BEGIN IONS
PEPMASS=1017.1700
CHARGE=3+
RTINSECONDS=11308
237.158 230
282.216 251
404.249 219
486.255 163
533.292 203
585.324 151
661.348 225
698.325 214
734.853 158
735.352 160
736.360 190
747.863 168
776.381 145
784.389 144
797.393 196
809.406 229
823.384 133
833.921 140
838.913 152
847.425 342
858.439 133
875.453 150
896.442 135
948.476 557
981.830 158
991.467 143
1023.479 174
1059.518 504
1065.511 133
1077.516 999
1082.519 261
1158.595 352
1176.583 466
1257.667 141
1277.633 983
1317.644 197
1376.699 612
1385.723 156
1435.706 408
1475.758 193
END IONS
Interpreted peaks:
404.249: y4
533.292: y5
661.348: y6
847.425: y7
948.476: y8
1077.516: y9
1176.583: y10
1277.633: y11
1376.699: y12
1475.758: y13
1317.644: y23^2
1059.518: y9-H2O
486.255: internal KEEV
Likeliest peptide: (ac)-M(ox)LLADQGQSWKEEVVTVETWQEGSLK - probable, 90%
Modified residues: acetylation on the N-terminus and oxidation on M1 | Molecular formula: C134H209N33O46S | Error: +4.3 ppm | Bond coverage: 11 of 25 | Protein match: Glutathione S-transferase P (GSTP1, P09211) | Residues whose order the peaks leave open: M1-L3, A4-E13, G23-K26

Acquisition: Species of origin: Homo sapiens. Conditions of this sample: material: glioblastoma cell line cells. Precursors were fragmented using HCD.